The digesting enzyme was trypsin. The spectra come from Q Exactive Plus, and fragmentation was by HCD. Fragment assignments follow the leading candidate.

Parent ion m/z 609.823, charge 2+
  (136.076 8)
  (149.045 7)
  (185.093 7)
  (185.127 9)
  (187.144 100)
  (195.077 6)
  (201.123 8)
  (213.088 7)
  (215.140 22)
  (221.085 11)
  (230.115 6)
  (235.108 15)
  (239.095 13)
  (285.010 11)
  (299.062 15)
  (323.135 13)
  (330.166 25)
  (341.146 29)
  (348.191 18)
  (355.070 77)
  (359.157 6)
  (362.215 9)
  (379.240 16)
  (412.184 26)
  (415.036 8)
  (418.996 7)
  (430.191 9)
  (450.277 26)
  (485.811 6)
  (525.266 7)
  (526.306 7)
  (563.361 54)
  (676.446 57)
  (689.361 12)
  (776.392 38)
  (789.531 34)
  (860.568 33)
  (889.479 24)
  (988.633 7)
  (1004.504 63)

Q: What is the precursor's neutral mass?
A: The expression (m/z − 1.00728) × 2 evaluates to 1217.631 Da.

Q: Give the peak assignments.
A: y1 +R[Label:13C(6)15N(4)] at 185.127, y5 at 689.361, y6 +S at 776.392, y7 +L at 889.479, y8 +D at 1004.504, b2 +TL at 215.140, b3 +D at 330.166, a2 at 187.144, Y immonium at 136.076

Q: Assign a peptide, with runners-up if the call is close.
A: TLDLSYNNIR[Label:13C(6)15N(4)]
Reliability: 0.99